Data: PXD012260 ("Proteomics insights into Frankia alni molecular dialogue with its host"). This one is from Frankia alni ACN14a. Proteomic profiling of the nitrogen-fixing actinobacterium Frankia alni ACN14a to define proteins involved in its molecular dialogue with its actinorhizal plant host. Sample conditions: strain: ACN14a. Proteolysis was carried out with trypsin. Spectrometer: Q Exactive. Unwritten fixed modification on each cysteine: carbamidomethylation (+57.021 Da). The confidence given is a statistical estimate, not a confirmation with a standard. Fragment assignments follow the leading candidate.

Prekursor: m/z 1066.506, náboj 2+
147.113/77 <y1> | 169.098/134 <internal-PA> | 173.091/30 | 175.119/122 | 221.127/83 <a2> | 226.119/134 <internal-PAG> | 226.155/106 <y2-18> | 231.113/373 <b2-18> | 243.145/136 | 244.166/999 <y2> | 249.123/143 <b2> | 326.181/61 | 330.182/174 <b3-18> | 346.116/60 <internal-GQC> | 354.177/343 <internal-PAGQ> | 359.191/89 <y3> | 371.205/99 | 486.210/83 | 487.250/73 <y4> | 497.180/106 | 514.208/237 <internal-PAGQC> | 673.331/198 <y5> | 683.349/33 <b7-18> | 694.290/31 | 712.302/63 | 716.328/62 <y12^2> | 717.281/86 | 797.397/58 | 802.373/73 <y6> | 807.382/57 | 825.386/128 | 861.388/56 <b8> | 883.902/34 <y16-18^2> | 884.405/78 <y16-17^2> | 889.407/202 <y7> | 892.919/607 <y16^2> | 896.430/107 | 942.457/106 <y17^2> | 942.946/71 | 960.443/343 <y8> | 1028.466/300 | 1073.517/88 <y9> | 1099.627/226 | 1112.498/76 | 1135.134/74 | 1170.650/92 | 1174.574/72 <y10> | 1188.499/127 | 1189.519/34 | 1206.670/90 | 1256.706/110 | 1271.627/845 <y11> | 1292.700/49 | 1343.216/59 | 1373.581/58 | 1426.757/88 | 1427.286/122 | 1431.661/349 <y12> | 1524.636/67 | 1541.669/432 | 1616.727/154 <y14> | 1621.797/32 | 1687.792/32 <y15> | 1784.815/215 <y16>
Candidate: FTVPAGQCPTIASEWQDPK 99%
Elemental formula: C95H142N24O30S | Calculated monoisotopic mass: 2131.0044 Da | Protein match: Phosphoenolpyruvate carboxykinase [GTP] (pckG, Q0RCJ7) | Residues whose order the peaks leave open: F1-T2, G6-Q7